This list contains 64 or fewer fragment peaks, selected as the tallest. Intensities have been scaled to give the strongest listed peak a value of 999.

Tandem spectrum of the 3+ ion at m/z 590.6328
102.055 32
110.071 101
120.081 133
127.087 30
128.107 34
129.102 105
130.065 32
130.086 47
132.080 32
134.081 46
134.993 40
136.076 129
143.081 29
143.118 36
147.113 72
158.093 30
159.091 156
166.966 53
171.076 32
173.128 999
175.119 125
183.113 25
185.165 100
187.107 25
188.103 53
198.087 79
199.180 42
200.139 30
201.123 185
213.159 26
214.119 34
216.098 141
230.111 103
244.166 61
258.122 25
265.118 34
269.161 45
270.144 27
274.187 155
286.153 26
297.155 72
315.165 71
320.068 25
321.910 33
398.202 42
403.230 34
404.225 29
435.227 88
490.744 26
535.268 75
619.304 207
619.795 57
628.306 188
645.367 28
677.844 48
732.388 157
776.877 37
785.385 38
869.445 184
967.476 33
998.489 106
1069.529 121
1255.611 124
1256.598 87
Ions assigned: immonium E at 102.055; immonium H at 110.071; y1-NH3 at 158.093; immonium W at 159.091; a2 at 173.128; y1 at 175.119; b2-H2O at 183.113; int(NT-CO) at 188.103; int(NT-H2O) at 198.087; b2 at 201.123; int(NT) at 216.098; int(WA) at 258.122; y2 at 274.187; int(VW) at 286.153; b3-H2O at 297.155; b3 at 315.165; b4-H2O at 398.202; y3 at 403.230; y7++ at 435.227; y8-H2O++ at 490.744; y9++ at 535.268; y5 at 619.304; y10-NH3++ at 619.795; y10++ at 628.306; y11++ at 677.844; y6 at 732.388; y13-NH3++ at 776.877; y13++ at 785.385; y7 at 869.445; y8 at 998.489; y9 at 1069.529; y10 at 1255.611
Top hit: SLNTVWAQ[Deamidated]HLSEEVR (very strong)
Molecular formula: C77H120N22O26
Calculated mass: 1768.8744 Da
Intensity explained: 70%
Bonds covered: 12 of 14
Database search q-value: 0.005
Measured neutral mass: 1768.877 Da
Order not fixed by the main ion series: S1-L2, S11-E12

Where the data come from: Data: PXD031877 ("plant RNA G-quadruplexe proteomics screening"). This one is from Arabidopsis thaliana. Proteolysis: trypsin. The measurements were made on Q Exactive HF-X.